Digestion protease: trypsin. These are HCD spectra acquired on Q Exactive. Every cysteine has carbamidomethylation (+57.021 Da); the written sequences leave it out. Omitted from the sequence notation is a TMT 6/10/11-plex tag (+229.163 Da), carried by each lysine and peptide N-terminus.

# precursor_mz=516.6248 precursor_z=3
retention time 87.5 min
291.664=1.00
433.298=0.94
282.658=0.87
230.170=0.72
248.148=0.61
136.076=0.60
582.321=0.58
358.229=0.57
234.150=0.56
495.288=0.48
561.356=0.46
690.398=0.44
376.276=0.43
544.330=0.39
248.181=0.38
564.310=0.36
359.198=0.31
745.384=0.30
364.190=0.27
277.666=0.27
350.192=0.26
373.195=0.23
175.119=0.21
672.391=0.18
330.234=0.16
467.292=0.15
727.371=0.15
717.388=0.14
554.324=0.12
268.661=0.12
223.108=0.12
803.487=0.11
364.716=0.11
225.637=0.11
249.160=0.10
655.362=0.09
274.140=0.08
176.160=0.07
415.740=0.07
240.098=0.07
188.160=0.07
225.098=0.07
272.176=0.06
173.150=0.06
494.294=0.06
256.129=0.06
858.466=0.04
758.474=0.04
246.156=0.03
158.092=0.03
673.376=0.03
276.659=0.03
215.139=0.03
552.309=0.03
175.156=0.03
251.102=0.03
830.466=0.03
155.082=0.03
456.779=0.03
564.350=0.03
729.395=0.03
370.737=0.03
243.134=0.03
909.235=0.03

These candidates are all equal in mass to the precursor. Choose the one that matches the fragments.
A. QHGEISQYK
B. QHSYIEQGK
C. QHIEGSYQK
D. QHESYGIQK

Candidate B, QHSYIEQGK. Looking at matched b and y ions, we get 6 for A, 13 for B, 4 for C and 4 for D.

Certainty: 0.99
Annotated peaks: 136.076 imm Y, 215.139 IE-CO internal, 223.108 SY-CO internal, 225.098 HS internal, 230.170 intact tag, 243.134 IE internal, 248.148 b_2^2+, 251.102 SY internal, 282.658 b_3-H2O^2+, 291.664 b_3^2+, 330.234 a_1, 358.229 b_1, 364.190 b_4-H2O^2+, 373.195 b_4^2+, 376.276 y_1, 433.298 y_2, 467.292 a_2, 495.288 b_2, 544.330 y_3-NH3, 554.324 a_3, 561.356 y_3, 564.310 b_3-H2O, 582.321 b_3, 672.391 y_4-H2O, 673.376 y_4-NH3, 690.398 y_4, 717.388 a_4, 727.371 b_4-H2O, 745.384 b_4, 803.487 y_5, 858.466 b_5